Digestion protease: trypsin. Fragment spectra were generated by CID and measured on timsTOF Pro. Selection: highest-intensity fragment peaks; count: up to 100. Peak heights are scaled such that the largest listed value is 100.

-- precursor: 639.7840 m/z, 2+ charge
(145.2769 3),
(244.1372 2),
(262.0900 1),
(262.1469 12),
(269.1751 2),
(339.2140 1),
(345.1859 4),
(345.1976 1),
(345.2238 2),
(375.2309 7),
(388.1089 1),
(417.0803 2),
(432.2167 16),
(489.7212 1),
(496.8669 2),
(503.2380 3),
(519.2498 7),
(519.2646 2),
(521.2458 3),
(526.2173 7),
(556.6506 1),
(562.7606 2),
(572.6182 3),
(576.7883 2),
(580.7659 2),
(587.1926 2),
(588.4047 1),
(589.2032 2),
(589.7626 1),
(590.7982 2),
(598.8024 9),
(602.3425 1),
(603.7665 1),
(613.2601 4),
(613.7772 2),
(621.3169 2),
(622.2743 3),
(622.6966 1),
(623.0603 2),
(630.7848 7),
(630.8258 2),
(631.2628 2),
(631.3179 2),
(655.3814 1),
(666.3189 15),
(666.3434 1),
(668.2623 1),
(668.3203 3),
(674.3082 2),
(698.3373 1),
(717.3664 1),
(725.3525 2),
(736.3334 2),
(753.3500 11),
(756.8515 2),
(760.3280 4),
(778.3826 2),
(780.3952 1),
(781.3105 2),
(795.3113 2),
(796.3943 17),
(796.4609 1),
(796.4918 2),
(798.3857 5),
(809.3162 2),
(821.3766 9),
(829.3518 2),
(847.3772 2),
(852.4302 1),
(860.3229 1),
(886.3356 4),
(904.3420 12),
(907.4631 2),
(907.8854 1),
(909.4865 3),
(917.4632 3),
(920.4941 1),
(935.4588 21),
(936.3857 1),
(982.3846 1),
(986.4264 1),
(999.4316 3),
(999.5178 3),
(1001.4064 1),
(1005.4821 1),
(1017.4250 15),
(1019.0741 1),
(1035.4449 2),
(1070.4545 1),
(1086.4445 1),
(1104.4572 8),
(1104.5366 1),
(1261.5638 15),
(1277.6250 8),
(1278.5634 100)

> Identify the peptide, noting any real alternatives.
RSTSSFSC[+47.9847]LSR (0.90)

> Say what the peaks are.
{"244.1372": "b2", "262.1469": "y2", "345.1859": "b3", "375.2309": "y3", "432.2167": "b4", "519.2498": "b5", "613.2601": "y5", "630.7848": "precursor-H2O++", "666.3189": "b6", "725.3525": "a7", "736.3334": "b7-NH3", "753.3500": "b7", "760.3280": "y6", "829.3518": "y7-H2O", "886.3356": "b8-H2O", "904.3420": "b8", "999.4316": "b9-H2O", "1017.4250": "b9", "1035.4449": "y9", "1086.4445": "b10-H2O", "1104.4572": "b10", "1278.5634": "precursor"}